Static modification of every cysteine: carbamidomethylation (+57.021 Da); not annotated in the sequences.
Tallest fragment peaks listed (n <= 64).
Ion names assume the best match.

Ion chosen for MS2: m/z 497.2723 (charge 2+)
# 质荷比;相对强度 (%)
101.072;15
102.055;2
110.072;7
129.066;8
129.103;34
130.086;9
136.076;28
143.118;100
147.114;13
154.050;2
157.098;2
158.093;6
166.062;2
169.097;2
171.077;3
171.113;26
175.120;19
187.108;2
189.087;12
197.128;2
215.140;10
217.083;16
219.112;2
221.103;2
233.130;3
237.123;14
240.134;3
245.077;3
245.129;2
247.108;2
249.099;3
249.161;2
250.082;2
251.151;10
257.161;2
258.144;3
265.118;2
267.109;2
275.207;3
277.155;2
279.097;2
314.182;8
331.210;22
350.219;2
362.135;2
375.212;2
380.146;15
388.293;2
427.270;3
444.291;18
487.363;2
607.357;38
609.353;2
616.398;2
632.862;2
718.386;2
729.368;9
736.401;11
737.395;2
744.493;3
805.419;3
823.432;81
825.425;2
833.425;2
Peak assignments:
175.120 y1 +R
331.210 y3 +GV
444.291 y4 +L
607.357 y5 +Y
736.401 y6 +E
823.432 y7 +S
171.113 b2 +AV
258.144 b3 +S
158.093 y1-NH3
257.161 y2-NH3
314.182 y3-NH3
427.270 y4-NH3
718.386 y6-H2O
805.419 y7-H2O
240.134 b3-H2O
143.118 a2
129.103 internal GV-CO
157.098 internal GV
169.097 internal VS-H2O
187.108 internal VS
189.087 internal SE-CO
217.083 internal SE
249.161 internal YL-CO
277.155 internal YL
362.135 internal SEY-H2O
380.146 internal SEY
102.055 immonium E
136.076 immonium Y
Best hit: AVSEYLGVR, 0.99
Theoretical neutral mass: 992.5291 Da
Share of listed intensity explained: 75%
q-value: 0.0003
Protein: NADH-ubiquinone oxidoreductase 78 kDa subunit, mitochondrial (nuo78, P24918)
Protein positions: 629-637
Observed mass: 992.530 Da
Stretches of unproven order: A1-V2, G7-V8

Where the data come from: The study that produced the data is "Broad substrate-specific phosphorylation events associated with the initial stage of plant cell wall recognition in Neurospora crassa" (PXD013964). The sample is from Neurospora crassa. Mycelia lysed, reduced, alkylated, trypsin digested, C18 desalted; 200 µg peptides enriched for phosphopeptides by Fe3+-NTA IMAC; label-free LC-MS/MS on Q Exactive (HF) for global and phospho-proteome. The sample: strain: FGSC 2489; genotype: wild type; medium: Vogel's salts, pre-grown on 2% sucrose; treatment: D-xylose; dose: 2 mM; time: 2 minute. Proteins were cut into peptides with trypsin.